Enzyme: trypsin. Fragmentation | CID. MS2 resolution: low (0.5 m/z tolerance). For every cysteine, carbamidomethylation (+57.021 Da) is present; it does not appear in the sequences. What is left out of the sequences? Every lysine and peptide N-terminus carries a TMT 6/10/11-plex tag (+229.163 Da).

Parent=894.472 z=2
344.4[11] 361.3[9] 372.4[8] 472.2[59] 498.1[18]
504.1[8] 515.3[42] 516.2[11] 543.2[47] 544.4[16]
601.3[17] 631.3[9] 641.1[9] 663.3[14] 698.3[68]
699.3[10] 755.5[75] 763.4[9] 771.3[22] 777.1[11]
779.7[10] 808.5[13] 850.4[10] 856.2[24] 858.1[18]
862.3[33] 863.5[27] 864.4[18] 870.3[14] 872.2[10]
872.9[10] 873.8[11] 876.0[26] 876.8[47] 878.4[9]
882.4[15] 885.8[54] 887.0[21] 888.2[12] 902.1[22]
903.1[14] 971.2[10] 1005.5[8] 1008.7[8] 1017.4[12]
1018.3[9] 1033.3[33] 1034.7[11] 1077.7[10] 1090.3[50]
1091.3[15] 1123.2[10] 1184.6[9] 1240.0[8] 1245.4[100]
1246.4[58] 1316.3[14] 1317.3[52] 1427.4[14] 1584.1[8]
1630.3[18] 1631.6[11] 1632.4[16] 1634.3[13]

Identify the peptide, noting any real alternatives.
- NQAPMMMGPPQK	firm, 99%

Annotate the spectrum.
1245.4 is y9, 755.5 is y5, 698.3 is y4, 472.2 is b2, 1246.4 is y9 isotope, 885.8 is prec-H2O^2, 1090.3 is b8, 543.2 is b3, 515.3 is a3, 1033.3 is b7, 771.3 is b5, 601.3 is y3, 544.4 is b3 isotope, 1091.3 is b8 isotope, 1017.4 is y7, 344.4 is b1, 699.3 is y4 isotope, 1018.3 is y7 isotope, 504.1 is y2, 1005.5 is a7

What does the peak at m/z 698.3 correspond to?
m/z 698.3 is labelled y4, which refers to the last 4 residues (PPQK), charge 1+.

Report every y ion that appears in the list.
y2, y3, y4, y5, y7 and y9.

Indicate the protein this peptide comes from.
Diacylglycerol kinase gamma (DGKG, P49619, Homo sapiens), residues 766 to 777 (shared; other genes: 1).

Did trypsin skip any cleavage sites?
None.